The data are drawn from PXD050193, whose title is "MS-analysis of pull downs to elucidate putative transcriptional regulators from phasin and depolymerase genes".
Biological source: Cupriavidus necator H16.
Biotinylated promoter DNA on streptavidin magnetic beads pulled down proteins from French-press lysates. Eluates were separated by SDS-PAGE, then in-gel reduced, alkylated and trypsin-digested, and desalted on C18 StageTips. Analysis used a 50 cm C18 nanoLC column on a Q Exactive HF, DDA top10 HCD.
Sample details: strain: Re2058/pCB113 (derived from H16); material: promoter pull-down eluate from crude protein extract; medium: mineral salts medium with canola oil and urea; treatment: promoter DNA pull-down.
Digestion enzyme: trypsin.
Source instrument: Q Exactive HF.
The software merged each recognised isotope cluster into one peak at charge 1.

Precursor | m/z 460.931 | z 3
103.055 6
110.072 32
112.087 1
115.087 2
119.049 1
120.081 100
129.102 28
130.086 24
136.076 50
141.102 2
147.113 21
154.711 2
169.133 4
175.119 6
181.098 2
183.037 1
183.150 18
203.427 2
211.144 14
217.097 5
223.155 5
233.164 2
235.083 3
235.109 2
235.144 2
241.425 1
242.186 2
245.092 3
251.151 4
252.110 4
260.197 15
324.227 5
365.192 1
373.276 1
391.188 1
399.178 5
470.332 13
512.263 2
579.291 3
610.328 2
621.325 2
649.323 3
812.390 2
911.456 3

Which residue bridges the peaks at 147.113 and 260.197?
Difference 113.084, in line with leucine or isoleucine (L/I) (residue mass 113.084).

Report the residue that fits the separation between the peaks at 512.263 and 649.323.
Peak-to-peak difference 137.060; matches histidine (H), residue mass 137.059.

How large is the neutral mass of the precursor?
Multiplying (m/z − 1.00728) by 3 gives a neutral mass of 1379.771 Da.

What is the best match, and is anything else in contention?
FNHIHYVPILK 99%

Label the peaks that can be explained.
120.081: F immonium | 136.076: Y immonium | 110.072: H immonium | 129.102: y1-H2O | 130.086: y1-NH3 | 147.113: y1 | 183.150: int. PI-CO | 260.197: y2 | 211.144: int. PI | 470.332: y4 | 399.178: b3 | 223.155: int. HI-CO | 324.227: int. PIL | 251.151: int. HI | 252.110: int. NH | 911.456: b7 | 649.323: b5 | 245.092: b2-NH3 | 812.390: b6 | 512.263: b4 | 242.186: y2-H2O | 621.325: a5 | 365.192: int. NHI

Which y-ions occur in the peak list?
y1, y2 and y4.

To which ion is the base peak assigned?
m/z 120.081: F immonium, the immonium ion of phenylalanine.